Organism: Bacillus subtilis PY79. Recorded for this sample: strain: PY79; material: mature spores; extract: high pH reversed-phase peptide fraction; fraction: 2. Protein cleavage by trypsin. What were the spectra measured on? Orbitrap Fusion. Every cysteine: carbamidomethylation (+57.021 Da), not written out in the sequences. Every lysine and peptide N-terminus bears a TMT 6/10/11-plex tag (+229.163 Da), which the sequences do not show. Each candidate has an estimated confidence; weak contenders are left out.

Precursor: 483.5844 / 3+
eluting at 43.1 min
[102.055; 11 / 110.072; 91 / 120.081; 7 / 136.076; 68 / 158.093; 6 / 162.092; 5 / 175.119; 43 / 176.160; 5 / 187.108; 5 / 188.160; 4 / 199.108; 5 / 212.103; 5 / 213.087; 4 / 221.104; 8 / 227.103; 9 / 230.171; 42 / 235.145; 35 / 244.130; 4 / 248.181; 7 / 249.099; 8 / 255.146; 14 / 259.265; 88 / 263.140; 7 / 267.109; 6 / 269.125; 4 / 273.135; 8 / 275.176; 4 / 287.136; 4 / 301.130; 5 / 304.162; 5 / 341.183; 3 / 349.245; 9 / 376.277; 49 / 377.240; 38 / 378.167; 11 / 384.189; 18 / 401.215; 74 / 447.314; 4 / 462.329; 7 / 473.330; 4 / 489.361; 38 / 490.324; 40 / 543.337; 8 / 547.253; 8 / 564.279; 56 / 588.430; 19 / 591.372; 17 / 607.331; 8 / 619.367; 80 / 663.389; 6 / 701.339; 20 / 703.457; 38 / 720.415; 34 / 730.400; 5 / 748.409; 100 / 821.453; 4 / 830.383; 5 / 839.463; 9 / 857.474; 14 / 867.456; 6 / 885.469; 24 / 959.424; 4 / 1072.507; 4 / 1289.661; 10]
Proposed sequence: FLEEHYPER
Estimated probability: 99%
Mods: only the fixed ones | Elemental formula: C64[13C]4H98N15[15N]O19 | Calculated monoisotopic mass: 1447.7299 Da | Bonds covered: 8 of 8 | Protein: Ribosome biogenesis GTPase A (rbgA, O31743) | Protein positions: 212-220 | Precursor neutral mass: 1447.731 Da
Assignments: 102.06 imm E, 110.07 imm H, 120.08 imm F, 136.08 imm Y, 158.09 y1-NH3, 175.12 y1, 199.11 int(PE-CO), 227.10 int(PE), 230.17 intact tag, 249.10 int(EH-H2O), 267.11 int(EH), 273.14 int(HY-CO), 287.14 y2-NH3, 301.13 int(HY), 304.16 y2, 349.25 a1, 377.24 b1, 384.19 y3-NH3, 401.22 y3, 462.33 a2, 490.32 b2, 547.25 y4-NH3, 564.28 y4, 591.37 a3, 619.37 b3, 701.34 y5, 720.42 a4, 730.40 b4-H2O, 748.41 b4, 830.38 y6, 857.47 a5, 867.46 b5-H2O, 885.47 b5, 959.42 y7, 1072.51 y8